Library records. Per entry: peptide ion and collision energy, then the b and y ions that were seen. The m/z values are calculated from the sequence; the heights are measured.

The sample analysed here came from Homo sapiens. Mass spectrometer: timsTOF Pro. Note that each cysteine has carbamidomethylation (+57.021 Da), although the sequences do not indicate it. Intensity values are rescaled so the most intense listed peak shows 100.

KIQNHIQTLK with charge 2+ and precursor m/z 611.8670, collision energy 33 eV
361.245	91	y3
370.245	100	b3
489.303	63	y4
621.347	80	b5
734.431	57	b6
739.446	64	y6
853.489	80	y7
963.537	55	b8
981.548	59	y8
1076.621	61	b9
1094.632	30	y9

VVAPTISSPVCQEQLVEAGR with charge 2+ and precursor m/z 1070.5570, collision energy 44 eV
581.366	89	b6
668.398	100	b7
951.551	42	b10
1189.563	61	y10
1472.716	42	y13
1559.748	40	y14

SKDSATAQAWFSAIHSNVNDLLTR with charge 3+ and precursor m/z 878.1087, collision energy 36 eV
331.161	59	b3
590.278	40	b6
641.349	55	y11++
661.315	45	b7
720.384	61	y13++
789.374	88	b8
844.905	6	b16++
860.411	43	b9
886.958	91	y15++
1022.024	100	y18++
1031.548	21	y9
1072.548	86	y19++
1122.538	64	b21++
1151.582	64	y21++
1168.607	15	y10
1229.604	43	b23++

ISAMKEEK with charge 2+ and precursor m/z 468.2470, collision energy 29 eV
405.198	49	y3
533.293	44	y4
664.333	59	y5
735.371	48	y6
789.381	13	b7
822.403	100	y7

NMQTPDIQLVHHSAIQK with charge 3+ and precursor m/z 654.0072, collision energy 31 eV
275.171	31	y2
475.197	47	b4
580.830	92	y10++
683.383	62	y6
743.412	100	y13++
793.936	51	y14++
820.442	42	y7
857.965	31	y15++
919.511	60	y8
1032.595	34	y9

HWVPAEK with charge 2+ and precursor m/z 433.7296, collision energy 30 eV
276.155	3	y2
324.146	100	b2
347.193	29	y3
423.214	29	b3
444.245	47	y4
520.267	35	b4
543.314	42	y5
591.304	29	b5

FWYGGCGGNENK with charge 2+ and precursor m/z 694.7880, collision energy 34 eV
334.155	74	b2
497.218	54	b3
504.241	72	y4
554.240	63	b4
618.284	94	y6
771.292	52	b6
778.315	100	y7
835.336	80	y8
892.358	94	y9
999.378	99	b9
1055.421	82	y10
1241.500	50	y11

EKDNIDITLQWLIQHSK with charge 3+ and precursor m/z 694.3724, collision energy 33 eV
373.172	38	b3
612.346	60	y5
715.326	62	b6
741.409	87	y12++
911.510	84	y7
912.486	100	y15++
929.457	47	b8
1039.568	67	y8
1170.600	39	b10

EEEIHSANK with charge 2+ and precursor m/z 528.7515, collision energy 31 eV
261.156	24	y2
332.193	24	y3
419.225	12	y4
669.368	26	y6
798.410	100	y7
910.390	17	b8

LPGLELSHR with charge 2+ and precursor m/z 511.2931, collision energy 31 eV
399.210	76	y3
512.294	44	y4
641.337	43	y5
754.421	21	y6
811.442	100	y7
908.495	29	y8

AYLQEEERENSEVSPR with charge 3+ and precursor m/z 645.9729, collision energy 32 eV
235.108	56	b2
359.204	43	y3
458.272	66	y4
587.315	33	y5
601.792	50	y10++
666.313	61	y11++
674.347	49	y6
730.834	98	y12++
734.336	80	b6
794.864	100	y13++
851.406	86	y14++
917.432	39	y8